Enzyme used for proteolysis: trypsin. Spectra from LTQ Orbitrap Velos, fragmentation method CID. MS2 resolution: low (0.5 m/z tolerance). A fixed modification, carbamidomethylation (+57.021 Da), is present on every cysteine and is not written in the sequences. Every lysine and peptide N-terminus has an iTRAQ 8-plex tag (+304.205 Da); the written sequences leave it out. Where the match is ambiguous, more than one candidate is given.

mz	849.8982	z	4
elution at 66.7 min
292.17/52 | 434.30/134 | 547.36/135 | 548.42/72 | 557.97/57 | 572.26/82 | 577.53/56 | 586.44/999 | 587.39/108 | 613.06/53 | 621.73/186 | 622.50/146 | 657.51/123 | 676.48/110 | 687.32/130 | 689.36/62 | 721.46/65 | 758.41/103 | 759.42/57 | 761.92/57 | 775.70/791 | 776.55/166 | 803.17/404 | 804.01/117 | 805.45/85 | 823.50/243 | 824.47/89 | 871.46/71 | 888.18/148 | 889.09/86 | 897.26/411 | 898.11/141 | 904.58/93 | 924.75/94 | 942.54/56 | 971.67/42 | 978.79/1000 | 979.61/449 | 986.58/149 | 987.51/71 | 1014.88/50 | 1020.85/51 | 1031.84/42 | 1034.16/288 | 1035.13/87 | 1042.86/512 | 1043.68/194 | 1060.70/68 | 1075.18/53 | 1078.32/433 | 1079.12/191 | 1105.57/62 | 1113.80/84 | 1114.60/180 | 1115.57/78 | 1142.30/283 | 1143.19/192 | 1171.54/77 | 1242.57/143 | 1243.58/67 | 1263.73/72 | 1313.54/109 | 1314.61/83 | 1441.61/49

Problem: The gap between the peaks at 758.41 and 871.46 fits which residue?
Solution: The step is 113.05; leucine or isoleucine (L/I) has residue mass 113.08 and matches it.

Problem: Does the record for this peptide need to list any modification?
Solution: Yes (oxidation on M4 and oxidation on M24).

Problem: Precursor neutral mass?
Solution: 3395.564 Da, from (m/z − 1.00728) × 4.

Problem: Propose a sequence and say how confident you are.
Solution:
- EIEM[Oxidation]YQGAAQYENPPHIYALADSM[Oxidation]YR	0.99

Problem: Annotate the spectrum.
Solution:
mz,ion
434.30,b1
547.36,b2
572.26,y4
586.44,b7++
657.51,b9++
676.48,b3
687.32,y5
758.41,y6
759.42,y6 isotope
761.92,y20+++
775.70,y13++
803.17,b11++
805.45,b4-H2O
823.50,b4
824.47,b4 isotope
871.46,y7
888.18,y15-H2O++
897.26,y15++
924.75,b13++
942.54,y8
978.79,y16++
986.58,b5
987.51,b5 isotope
1042.86,y17++
1078.32,y18++
1105.57,y9
1113.80,y19++
1114.60,b6
1115.57,b6 isotope
1142.30,y20++
1171.54,b7
1242.57,b8
1243.58,b8 isotope
1263.73,b19++
1313.54,b9
1314.61,b9 isotope
1441.61,b10

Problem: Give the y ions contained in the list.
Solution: y4, y5, y6, y7, y8, y9, y13, y15, y16, y17, y18, y19 and y20.

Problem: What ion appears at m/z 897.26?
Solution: m/z 897.26 corresponds to y15++, i.e. the last 15 residues (ENPPHIYALADSMYR), charge 2+.